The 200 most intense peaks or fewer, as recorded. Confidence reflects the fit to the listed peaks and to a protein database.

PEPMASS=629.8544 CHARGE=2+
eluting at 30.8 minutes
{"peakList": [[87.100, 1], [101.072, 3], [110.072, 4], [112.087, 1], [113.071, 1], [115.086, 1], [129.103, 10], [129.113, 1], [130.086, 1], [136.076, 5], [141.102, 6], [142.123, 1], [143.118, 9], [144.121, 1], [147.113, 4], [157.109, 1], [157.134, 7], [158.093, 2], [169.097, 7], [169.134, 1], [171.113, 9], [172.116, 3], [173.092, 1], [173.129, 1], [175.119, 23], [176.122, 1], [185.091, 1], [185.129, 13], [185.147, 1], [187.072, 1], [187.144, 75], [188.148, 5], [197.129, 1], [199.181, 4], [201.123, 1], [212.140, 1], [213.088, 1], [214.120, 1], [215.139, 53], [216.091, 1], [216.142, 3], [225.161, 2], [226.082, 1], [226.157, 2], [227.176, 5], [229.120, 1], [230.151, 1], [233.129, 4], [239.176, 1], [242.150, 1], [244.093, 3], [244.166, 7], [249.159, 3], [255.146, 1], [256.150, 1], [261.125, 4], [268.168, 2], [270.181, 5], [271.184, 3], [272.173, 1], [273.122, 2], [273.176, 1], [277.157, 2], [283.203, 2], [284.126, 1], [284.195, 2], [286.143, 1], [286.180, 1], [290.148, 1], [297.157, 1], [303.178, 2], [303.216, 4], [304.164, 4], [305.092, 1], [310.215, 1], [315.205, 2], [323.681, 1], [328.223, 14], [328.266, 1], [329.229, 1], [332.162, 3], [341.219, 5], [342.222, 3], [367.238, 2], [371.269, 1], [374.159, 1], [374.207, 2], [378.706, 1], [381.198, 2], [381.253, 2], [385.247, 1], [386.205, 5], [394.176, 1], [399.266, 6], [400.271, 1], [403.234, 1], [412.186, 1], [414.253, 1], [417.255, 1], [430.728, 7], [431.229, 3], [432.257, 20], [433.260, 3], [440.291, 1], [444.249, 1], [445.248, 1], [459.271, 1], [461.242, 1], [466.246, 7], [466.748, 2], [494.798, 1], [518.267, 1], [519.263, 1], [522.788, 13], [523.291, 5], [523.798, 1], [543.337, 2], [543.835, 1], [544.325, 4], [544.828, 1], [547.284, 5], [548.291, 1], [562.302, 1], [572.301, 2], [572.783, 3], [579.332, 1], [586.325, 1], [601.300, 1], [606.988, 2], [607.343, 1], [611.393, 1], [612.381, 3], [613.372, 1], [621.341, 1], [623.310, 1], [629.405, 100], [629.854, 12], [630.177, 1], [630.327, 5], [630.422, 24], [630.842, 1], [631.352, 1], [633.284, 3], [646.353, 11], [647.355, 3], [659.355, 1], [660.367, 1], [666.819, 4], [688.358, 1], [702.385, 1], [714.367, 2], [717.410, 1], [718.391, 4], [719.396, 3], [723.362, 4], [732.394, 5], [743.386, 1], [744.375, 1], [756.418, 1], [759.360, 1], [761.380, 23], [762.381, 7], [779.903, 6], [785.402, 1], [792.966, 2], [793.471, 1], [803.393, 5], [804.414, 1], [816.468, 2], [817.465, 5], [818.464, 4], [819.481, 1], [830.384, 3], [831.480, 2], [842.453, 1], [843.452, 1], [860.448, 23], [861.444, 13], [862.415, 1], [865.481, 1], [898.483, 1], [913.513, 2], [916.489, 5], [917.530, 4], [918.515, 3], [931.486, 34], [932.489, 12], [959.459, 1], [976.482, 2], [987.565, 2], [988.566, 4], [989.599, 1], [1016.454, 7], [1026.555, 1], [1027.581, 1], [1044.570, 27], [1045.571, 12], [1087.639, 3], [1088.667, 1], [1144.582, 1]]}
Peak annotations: 112.087 -> imm R-17, 129.103 -> y1-18, 129.113 -> imm R, 130.086 -> y1-17, 143.118 -> int(AV-28), 144.121 -> int(AV-28) isotope, 147.113 -> y1, 157.134 -> int(IA-28), 171.113 -> int(AV), 172.116 -> int(AV) isotope, 185.129 -> int(IA), 187.144 -> a2, 188.148 -> a2 isotope, 197.129 -> b2-18, 199.181 -> int(II-28), 215.139 -> b2, 216.142 -> b2 isotope, 227.176 -> int(II), 284.195 -> int(IAV), 303.216 -> y2, 310.215 -> b3-18, 323.681 -> y5^2+, 328.223 -> b3, 329.229 -> b3 isotope, 381.198 -> y6^2+, 381.253 -> b4-18, 430.728 -> y7^2+, 431.229 -> y7^2+ isotope, 432.257 -> y3, 433.260 -> y3 isotope, 466.246 -> y8^2+, 466.748 -> y8^2+ isotope, 522.788 -> y9^2+, 523.291 -> y9^2+ isotope, 547.284 -> y4, 548.291 -> y4 isotope, 579.332 -> y10^2+, 621.341 -> prec-17^2+, 629.854 -> prec^2+, 646.353 -> y5, 647.355 -> y5 isotope, 761.380 -> y6, 762.381 -> y6 isotope, 860.448 -> y7, 861.444 -> y7 isotope, 931.486 -> y8, 932.489 -> y8 isotope, 1026.555 -> y9-18, 1044.570 -> y9, 1045.571 -> y9 isotope
Ranked matches:
1) TIIAVDVDERK 99%
Modifications: none; Calculated monoisotopic mass: 1257.6929 Da; Precursor error: +1.1 ppm; Share of listed intensity explained: 53%; Bond coverage: 10 of 10; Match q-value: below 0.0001; Source protein: NAD/mycothiol-dependent formaldehyde dehydrogenase (MD-FALDH) (FRAAL2245, Q0RNJ4); Position in protein: 198-208; Order not shown by the fragments: none
Likely co-fragmented peptide: APYLLSTKGEAEGEEAPK, charge 3, m/z 630.66; its peaks: 169.097 -> b2, 244.166 -> y2, 315.205 -> y3, 332.162 -> b3, 444.249 -> y4, 445.248 -> b4, 1016.454 -> y10

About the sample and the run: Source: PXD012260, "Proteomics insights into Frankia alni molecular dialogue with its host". Derived from Frankia alni ACN14a. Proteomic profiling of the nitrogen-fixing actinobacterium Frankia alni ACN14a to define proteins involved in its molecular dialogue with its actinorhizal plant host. Sample details: strain: ACN14a. Proteolysis was carried out with trypsin. MS instrument: Q Exactive.